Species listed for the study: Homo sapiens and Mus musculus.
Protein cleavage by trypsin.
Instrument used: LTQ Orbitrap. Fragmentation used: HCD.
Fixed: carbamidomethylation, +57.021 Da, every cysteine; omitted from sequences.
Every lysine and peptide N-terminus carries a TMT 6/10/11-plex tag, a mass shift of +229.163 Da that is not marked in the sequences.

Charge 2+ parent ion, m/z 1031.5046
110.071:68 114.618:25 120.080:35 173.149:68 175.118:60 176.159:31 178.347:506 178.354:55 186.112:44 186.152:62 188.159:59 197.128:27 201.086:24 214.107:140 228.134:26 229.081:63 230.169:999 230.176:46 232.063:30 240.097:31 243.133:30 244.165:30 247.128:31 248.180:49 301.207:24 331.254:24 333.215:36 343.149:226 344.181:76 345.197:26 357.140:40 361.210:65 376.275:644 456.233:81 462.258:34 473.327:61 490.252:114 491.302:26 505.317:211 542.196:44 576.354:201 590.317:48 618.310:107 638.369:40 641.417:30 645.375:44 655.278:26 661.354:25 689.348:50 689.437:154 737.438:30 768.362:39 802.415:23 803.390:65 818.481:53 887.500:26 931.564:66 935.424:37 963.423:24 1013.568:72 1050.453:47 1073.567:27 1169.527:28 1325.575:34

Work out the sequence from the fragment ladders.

The precursor's neutral mass is 2060.995 Da, given m/z 1031.5046 and charge 2+.

Take water plus a proton (19.018) as the start and read the y series from the C-terminus:
y1 376.275: +357.257 = K(+229.16)
y2 491.302: +115.027 = D
y3 638.369: +147.067 = F
y4 737.438: +99.069 = V
End of the y ladder to MH+: 1324.56 = a gap of unknown composition

b ladder, read from the N-terminal end, beginning with a proton (1.007):
b1 361.210: +360.203 = M with the terminal +229.16
b2 490.252: +129.042 = E
b3 618.310: +128.058 = Q
b4 689.348: +71.038 = A
b5 803.390: +114.042 = N
b6 963.423: +160.033 = C(+57.02)
b7 1050.453: +87.030 = S
b9 1325.575: +275.122 = a mass that would fit F + Q

What the steps support is MEQANCS(275.122 Da)VFDK; they leave the rest open.

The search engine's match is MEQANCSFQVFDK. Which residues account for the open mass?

275.122 = FQ (calculated 275.127)
The whole peptide comes to 2061.007 Da, against 2060.995 measured.

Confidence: 0.99
Fragment matches: 376.275 y1 +K, 491.302 y2 +D, 638.369 y3 +F, 737.438 y4 +V, 361.210 b1 +M, 490.252 b2 +E, 618.310 b3 +Q, 689.348 b4 +A, 803.390 b5 +N, 963.423 b6 +C, 1050.453 b7 +S, 1325.575 b9 +FQ, 333.215 a1, 462.258 a2, 590.317 a3, 661.354 a4, 935.424 a6, 120.080 immonium F, 230.169 tag ion